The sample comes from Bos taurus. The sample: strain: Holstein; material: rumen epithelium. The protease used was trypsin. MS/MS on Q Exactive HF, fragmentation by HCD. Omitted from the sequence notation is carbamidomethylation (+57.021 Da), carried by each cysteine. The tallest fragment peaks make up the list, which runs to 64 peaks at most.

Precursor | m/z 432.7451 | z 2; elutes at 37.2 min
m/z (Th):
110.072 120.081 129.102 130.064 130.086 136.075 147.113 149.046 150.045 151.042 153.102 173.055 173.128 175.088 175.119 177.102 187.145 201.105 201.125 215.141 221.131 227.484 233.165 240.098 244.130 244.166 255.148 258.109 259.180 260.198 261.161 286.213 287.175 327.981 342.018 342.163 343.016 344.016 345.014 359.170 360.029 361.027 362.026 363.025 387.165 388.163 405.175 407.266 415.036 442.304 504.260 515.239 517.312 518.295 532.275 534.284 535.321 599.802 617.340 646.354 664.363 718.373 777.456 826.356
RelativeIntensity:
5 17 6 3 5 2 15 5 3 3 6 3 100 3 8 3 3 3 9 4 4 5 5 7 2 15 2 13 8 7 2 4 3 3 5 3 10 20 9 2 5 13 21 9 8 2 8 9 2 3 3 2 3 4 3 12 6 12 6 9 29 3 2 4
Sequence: SLEQFLK - confident, 99%
Formula: C40H65N9O12; Mass error: +0.4 ppm; Share of listed intensity explained: 52%; Bond coverage: 6 of 6; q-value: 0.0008; Observed mass: 863.476 Da; Order not fixed by the main ion series: none
Explained peaks: 120.081 -> immonium F | 129.102 -> y1-H2O | 130.086 -> y1-NH3 | 147.113 -> y1 | 173.128 -> a2 | 201.125 -> b2 | 233.165 -> FL-CO internal | 240.098 -> EQ-H2O internal | 258.109 -> EQ internal | 260.198 -> y2 | 261.161 -> FL internal | 387.165 -> EQF-H2O internal | 405.175 -> EQF internal | 407.266 -> y3 | 517.312 -> y4-H2O | 518.295 -> y4-NH3 | 535.321 -> y4 | 646.354 -> y5-H2O | 664.363 -> y5 | 718.373 -> b6 | 777.456 -> y6